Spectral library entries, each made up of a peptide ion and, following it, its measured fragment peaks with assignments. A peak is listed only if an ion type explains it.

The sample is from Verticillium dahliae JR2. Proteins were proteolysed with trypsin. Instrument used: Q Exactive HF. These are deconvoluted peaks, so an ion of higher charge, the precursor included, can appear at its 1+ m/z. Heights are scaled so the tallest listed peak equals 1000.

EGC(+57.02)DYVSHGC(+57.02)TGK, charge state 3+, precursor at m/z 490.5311
[
m=102.055 h=41 = a(1)
m=110.072 h=205 = Imm-H
m=129.103 h=295 = y(1)-H2O
m=130.086 h=96 = y(1)-NH3
m=133.043 h=389 = Imm-C(cam)
m=136.076 h=272 = Imm-Y
m=147.114 h=151 = y(1)
m=169.061 h=348 = b(2)-H2O
m=186.125 h=28 = y(2)-H2O
m=187.109 h=27 = y(2)-NH3
m=204.135 h=99 = y(2)
m=218.060 h=32 = internal GC(+57.02)
m=225.099 h=123 = internal SH
m=251.103 h=336 = internal DY-CO
m=276.064 h=117 = internal C(+57.02)D
m=279.098 h=230 = internal DY
m=305.182 h=120 = y(3)
m=329.091 h=370 = b(3)-H2O
m=439.130 h=67 = internal C(+57.02)DY
m=442.148 h=29 = internal SHGC(+57.02)
m=444.119 h=111 = b(4)-H2O
m=465.211 h=34 = y(4)
m=522.234 h=538 = y(5)
m=553.241 h=31 = y(10)-H2O^2
m=553.728 h=30 = y(10)-NH3^2
m=659.293 h=618 = y(6)
m=746.322 h=1000 = y(7)
m=845.396 h=402 = y(8)
m=1008.458 h=203 = y(9)
m=1123.488 h=321 = y(10)
]
Conf.: secure, 99%

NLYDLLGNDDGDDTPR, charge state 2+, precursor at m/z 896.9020
[
m=136.076 h=114 = Imm-Y
m=175.120 h=16 = y(1)
m=200.140 h=404 = a(2)
m=228.135 h=251 = b(2)
m=255.145 h=34 = y(2)-NH3
m=272.171 h=91 = y(2)
m=279.098 h=60 = internal YD
m=342.204 h=13 = internal DLL
m=373.221 h=191 = y(3)
m=374.171 h=15 = b(3)-NH3
m=391.197 h=108 = b(3)
m=392.182 h=143 = internal LYD
m=488.249 h=109 = y(4)
m=489.198 h=42 = b(4)-NH3
m=506.224 h=195 = b(4)
m=591.314 h=41 = a(5)
m=602.282 h=30 = b(5)-NH3
m=619.309 h=79 = b(5)
m=660.294 h=217 = y(6)
m=732.396 h=20 = b(6)
m=775.323 h=148 = y(7)
m=890.353 h=99 = y(8)
m=987.356 h=11 = y(9)-NH3
m=1004.391 h=113 = y(9)
m=1043.410 h=26 = y(10)-H2O
m=1044.386 h=57 = y(10)-NH3
m=1061.413 h=1000 = y(10)
m=1157.467 h=10 = y(11)-NH3
m=1174.497 h=418 = y(11)
m=1287.581 h=174 = y(12)
m=1385.586 h=25 = y(13)-NH3
m=1402.605 h=135 = y(13)
m=1565.679 h=171 = y(14)
]
Conf.: secure, 99%

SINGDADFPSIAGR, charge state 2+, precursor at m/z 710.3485
[
m=120.081 h=152 = Imm-F
m=172.073 h=134 = internal NG
m=173.129 h=765 = a(2)
m=175.120 h=99 = y(1)
m=201.124 h=205 = b(2)
m=232.141 h=79 = y(2)
m=287.100 h=156 = internal NGD
m=303.178 h=176 = y(3)
m=315.165 h=75 = b(3)
m=503.294 h=69 = y(5)
m=600.348 h=1000 = y(6)
m=747.417 h=734 = y(7)
m=862.443 h=381 = y(8)
m=933.484 h=473 = y(9)
m=1048.506 h=187 = y(10)
m=1105.526 h=363 = y(11)
m=1202.539 h=70 = y(12)-NH3
m=1219.573 h=357 = y(12)
]
Conf.: secure, 99%